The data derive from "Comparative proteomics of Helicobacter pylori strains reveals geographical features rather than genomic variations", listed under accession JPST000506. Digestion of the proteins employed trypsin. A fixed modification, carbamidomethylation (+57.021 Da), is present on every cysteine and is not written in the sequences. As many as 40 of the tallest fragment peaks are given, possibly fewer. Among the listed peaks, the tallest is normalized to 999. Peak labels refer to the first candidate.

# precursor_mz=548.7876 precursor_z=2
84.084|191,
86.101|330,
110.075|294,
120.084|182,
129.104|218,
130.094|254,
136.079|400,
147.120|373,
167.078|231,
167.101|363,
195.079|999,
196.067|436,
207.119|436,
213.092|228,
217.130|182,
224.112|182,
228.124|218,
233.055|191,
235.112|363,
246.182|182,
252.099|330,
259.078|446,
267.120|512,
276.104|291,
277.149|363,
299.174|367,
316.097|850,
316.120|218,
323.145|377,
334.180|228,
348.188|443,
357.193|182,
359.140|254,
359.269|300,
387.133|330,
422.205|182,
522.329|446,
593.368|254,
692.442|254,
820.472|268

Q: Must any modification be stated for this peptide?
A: Yes, the peptide has oxidation on M2.

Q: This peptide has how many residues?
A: 10 residues long.

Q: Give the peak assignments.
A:
246.182  y2 +VK
359.269  y3 +L
522.329  y4 +Y
593.368  y5 +A
692.442  y6 +V
129.104  y1-H2O
259.078  b2-H2O
316.097  b3-H2O
387.133  b4-H2O
276.104  int. M[Oxidation]GA
299.174  int. GAVA
334.180  int. VAY

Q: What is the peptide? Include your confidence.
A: EM[Oxidation]GAVAYLVK (prob. 0.99)

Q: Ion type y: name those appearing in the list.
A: y2, y3, y4, y5 and y6.

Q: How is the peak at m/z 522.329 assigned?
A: Peak at m/z 522.329, assigned y4: the last 4 residues (YLVK), charge 1+.

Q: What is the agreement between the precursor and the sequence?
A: Using the theoretical m/z of 548.7890, one obtains an error of -2.5 ppm.